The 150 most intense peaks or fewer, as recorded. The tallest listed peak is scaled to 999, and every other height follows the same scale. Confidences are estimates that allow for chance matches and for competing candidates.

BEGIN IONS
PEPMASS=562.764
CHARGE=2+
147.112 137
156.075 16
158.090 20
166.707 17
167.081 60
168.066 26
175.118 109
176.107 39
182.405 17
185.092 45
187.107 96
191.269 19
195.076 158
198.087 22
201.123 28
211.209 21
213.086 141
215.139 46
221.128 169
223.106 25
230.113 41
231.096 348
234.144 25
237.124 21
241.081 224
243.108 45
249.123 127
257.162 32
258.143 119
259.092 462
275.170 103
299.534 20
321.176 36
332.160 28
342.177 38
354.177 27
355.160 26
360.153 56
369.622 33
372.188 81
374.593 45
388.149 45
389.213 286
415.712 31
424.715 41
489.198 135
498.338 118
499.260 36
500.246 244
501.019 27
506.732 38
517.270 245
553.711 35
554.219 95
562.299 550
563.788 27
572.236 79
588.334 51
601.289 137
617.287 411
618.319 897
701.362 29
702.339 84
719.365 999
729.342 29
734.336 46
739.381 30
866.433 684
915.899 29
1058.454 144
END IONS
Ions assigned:
* 147.112 = y1 +K
* 275.170 = y2 +Q
* 389.213 = y3 +N
* 517.270 = y4 +Q
* 618.319 = y5 +T
* 719.365 = y6 +T
* 866.433 = y7 +F
* 259.092 = b2 +EE
* 257.162 = y2-H2O
* 258.143 = y2-NH3
* 372.188 = y3-NH3
* 499.260 = y4-H2O
* 500.246 = y4-NH3
* 601.289 = y5-NH3
* 702.339 = y6-NH3
* 424.715 = y7-H2O++
* 241.081 = b2-H2O
* 388.149 = b3-H2O
* 489.198 = b4-H2O
* 231.096 = a2
* 221.128 = internal FT-CO
* 230.113 = internal TQ
* 243.108 = internal QN
* 249.123 = internal FT
Peptide call: EEFTTQNQK
Probability correct: 0.99
Formula: C47H73N13O19
Share of listed intensity explained: 65%
Cleavages seen: 7 of 8
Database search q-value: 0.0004
Source protein: LIM domain and actin-binding protein 1 (LIMA1, Q9UHB6)
Protein positions: 717-725
Residues the ladder does not order: none

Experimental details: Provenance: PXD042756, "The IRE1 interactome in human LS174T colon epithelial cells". Sample source (organism): Homo sapiens. Conditions of this sample: strain: LS174T; material: colon epithelial cell line. The digesting enzyme was trypsin. The experiment used Q Exactive as its mass spectrometer. These are deconvoluted peaks, so an ion of higher charge, the precursor included, can appear at its 1+ m/z.